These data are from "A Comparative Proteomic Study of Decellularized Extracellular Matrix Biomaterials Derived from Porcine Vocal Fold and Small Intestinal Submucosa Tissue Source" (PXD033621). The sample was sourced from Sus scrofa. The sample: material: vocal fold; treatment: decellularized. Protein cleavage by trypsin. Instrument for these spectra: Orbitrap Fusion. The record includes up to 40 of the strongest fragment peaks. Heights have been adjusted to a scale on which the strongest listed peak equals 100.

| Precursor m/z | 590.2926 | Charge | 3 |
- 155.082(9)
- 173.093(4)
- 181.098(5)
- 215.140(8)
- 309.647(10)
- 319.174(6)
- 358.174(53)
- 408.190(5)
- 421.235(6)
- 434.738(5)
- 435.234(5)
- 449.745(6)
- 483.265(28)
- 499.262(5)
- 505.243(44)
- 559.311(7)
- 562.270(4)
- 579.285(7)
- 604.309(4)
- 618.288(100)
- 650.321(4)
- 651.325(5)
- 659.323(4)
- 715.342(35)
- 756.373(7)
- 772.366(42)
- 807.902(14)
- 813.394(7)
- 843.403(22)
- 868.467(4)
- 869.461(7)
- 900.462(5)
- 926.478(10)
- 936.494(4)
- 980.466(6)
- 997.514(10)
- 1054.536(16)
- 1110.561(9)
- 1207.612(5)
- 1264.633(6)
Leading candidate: GFPGQDGLAGPK(cm)GAPGER, 35%
Observed mass: 1767.856 Da
Assigned peaks:
772.366,b8
843.403,b9
926.478,y9
997.514,y10
869.461,y8
980.466,b11-17
1264.633,y13-18
181.098,y3^2
499.262,y10^2
435.234,y8^2